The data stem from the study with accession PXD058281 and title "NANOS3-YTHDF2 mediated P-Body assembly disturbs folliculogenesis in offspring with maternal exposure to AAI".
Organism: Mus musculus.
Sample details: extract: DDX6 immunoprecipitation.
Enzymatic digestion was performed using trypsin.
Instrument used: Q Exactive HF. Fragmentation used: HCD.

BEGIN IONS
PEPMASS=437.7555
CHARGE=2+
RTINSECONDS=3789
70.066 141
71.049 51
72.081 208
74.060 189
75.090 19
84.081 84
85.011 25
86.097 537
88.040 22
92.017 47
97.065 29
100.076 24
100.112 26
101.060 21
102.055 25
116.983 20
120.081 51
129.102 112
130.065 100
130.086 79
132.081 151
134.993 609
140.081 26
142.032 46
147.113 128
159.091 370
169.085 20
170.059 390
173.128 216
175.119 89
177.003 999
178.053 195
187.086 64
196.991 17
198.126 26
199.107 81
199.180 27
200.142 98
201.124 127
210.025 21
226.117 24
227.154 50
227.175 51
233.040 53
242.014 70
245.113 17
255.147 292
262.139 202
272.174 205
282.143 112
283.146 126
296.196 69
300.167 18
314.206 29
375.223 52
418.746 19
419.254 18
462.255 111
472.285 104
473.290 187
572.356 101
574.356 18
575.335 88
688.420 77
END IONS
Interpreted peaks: 86.097 L/I immonium, 159.091 W immonium, 272.174 a_2, 262.139 y_2, 147.113 y_1, 129.102 y_1-18, 462.255 y_4, 575.335 y_5, 84.081 K-17 immonium, 130.086 y_1-17, 688.420 y_6, 296.196 internal-LLS-18, 375.223 y_3, 314.206 internal-LLS, 88.040 D immonium, 300.167 b_2, 245.113 y_2-17
ID: WLLSIDK
Assignment confidence: 99%
Modified residues: none
Formula: C42H67N9O11
Monoisotopic mass: 873.4960 Da
Precursor error: +0.5 ppm
Matched intensity: 29%
Source protein: Eukaryotic translation initiation factor 4E type 1B (Eif4e1b, Q3UTA9)
Position in protein: 141-147
Species: Mus musculus